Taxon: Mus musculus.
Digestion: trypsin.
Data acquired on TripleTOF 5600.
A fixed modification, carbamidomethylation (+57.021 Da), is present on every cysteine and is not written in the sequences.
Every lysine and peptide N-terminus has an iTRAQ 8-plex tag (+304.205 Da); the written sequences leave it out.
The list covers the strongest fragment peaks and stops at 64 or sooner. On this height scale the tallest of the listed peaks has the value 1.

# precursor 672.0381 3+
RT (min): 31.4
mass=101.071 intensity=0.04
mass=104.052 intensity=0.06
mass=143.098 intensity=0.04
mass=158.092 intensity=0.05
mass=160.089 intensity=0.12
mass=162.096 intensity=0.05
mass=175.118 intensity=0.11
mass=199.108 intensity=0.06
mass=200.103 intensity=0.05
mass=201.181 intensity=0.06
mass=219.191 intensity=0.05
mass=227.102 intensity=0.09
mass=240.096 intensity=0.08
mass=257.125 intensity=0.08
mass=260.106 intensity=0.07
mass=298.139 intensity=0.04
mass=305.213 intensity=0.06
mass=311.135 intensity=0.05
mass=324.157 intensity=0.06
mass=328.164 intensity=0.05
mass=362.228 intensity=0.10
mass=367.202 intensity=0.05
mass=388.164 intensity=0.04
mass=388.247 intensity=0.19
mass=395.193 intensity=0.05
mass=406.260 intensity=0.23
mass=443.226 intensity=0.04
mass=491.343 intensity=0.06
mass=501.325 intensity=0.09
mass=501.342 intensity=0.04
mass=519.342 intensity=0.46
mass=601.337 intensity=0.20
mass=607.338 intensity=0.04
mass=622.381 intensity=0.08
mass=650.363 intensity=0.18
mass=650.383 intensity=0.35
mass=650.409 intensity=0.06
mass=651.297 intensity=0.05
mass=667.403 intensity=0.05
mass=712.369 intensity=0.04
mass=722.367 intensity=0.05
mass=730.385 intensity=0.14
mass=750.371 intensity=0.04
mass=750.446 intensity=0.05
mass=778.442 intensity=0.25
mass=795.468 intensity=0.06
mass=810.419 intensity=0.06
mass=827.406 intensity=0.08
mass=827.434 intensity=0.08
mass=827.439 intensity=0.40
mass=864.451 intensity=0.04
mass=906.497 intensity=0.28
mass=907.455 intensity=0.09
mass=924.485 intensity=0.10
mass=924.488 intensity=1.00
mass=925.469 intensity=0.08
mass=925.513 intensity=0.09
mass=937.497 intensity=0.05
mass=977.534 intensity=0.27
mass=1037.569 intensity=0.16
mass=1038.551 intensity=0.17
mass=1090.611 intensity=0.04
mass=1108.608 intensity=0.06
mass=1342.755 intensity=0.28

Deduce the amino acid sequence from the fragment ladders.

Neutral precursor mass: 2013.092 Da, from m/z 672.0381 at charge 3+.

The y ladder begins at 19.018 (water plus a proton) and is read from the C-terminus:
y1 175.118: +156.100 = R
y 601.337: +426.219 = an unread stretch
y 730.385: +129.048 = E
y 827.439: +97.054 = P
y 924.488: +97.049 = P
y 1037.569: +113.081 = L/I
y 1108.608: +71.039 = A
The whole peptide (MH+) lies 905.49 above the last y ion, matching an unread stretch

Take a proton (1.007) as the start and read the b series from the N-terminus:
b1 406.260: +405.253 = T with the terminal +304.21
b2 519.342: +113.082 = L/I
b3 650.383: +131.041 = M
b4 778.442: +128.059 = Q
b5 906.497: +128.055 = Q
b6 977.534: +71.037 = A
b7 1090.611: +113.077 = L/I

Result: TLMQQALPPE[426.219]R, incomplete where a mass is shown. Read L as L or I.

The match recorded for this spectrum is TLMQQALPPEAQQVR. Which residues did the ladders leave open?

The gap of 426.219 is AQQV, calculated 426.223.
Calculated mass 2013.098 Da; observed 2013.092 Da.

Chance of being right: 0.99
Peak assignments: y1 175.118; y5 601.337; y6 730.385; y7 827.439; y8 924.488; y9 1037.569; y10 1108.608; b1 406.260; b2 519.342; b3 650.383; b4 778.442; b5 906.497; b6 977.534; b7 1090.611; y1-NH3 158.092; y6-H2O 712.369; y8-NH3 907.455; a2 491.343; a3 622.381; a4 750.446; int. PE-CO 199.108; int. QA 200.103; int. PE 227.102; int. QQ 257.125; int. MQ 260.106; int. PEA 298.139; int. PPE 324.157; int. MQQ 388.164; int. PPEA 395.193; Imm-Q 101.071; Imm-M 104.052; intact tag 305.213